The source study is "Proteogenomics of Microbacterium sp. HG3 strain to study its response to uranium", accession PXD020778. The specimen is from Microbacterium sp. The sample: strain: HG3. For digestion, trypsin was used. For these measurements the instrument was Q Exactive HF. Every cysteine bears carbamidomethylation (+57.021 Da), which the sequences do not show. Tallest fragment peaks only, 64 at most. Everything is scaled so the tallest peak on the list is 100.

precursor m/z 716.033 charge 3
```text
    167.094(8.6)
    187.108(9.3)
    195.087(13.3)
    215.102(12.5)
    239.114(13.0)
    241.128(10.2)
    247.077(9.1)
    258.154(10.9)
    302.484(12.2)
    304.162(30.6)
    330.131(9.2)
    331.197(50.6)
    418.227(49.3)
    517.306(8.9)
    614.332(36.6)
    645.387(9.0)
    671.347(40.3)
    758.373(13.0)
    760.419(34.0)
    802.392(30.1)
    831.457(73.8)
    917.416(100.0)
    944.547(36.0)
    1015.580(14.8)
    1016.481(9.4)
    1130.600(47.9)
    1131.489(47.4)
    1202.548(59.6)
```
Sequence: TRQDLGMDVDALADKVSPSK (prob. 99%)
Mods: none | Formula: C89H152N26O33S | Matched intensity: 90% | Bond coverage: 14 of 19 | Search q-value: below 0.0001 | Observed mass: 2145.077 Da
Assigned peaks: 187.108 int(VS), 215.102 int(DV), 241.128 b2-NH3, 247.077 int(MD), 258.154 b2, 330.131 int(DVD), 331.197 y3, 418.227 y4, 517.306 y5, 614.332 b5, 645.387 y6, 671.347 b6, 758.373 y15-NH3^2, 760.419 y7, 802.392 b7, 831.457 y8, 917.416 b8, 944.547 y9, 1015.580 y10, 1016.481 b9, 1130.600 y11, 1131.489 b10, 1202.548 b11